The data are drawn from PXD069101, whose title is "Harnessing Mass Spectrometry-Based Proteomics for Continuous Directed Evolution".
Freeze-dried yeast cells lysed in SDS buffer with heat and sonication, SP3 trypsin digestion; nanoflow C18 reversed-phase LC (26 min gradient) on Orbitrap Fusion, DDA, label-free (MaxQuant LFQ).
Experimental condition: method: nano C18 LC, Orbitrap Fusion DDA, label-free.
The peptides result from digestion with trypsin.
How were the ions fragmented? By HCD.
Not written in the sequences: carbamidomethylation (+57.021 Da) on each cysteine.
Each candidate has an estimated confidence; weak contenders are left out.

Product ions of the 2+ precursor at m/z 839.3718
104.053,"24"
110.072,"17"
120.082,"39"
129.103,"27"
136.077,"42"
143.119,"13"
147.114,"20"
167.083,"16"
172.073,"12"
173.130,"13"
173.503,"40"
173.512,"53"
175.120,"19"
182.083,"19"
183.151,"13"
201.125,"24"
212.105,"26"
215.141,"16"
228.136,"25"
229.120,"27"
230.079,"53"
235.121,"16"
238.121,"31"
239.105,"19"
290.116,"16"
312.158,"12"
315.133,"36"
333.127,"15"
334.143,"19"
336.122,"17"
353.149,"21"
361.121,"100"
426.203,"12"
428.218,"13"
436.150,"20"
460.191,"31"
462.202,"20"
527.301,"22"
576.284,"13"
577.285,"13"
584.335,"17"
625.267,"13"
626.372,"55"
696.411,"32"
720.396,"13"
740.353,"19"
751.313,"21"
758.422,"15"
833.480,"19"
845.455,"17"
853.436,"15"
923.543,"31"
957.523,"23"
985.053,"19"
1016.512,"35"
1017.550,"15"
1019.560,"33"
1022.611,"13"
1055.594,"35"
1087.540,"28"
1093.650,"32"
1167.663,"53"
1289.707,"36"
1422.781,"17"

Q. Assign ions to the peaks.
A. 104.053 (imm M) | 120.082 (imm F) | 136.077 (imm Y) | 182.083 (y1) | 230.079 (b2) | 239.105 (y2) | 315.133 (internal GEQ) | 333.127 (a3) | 334.143 (internal FGE) | 336.122 (y3-NH3) | 353.149 (y3) | 361.121 (b3) | 428.218 (internal GEQI) | 460.191 (b4) | 462.202 (internal FGEQ) | 751.313 (b6)

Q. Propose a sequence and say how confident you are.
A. NDMVQYFGEQINGY [0.99]

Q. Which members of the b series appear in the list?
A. b2, b3, b4 and b6.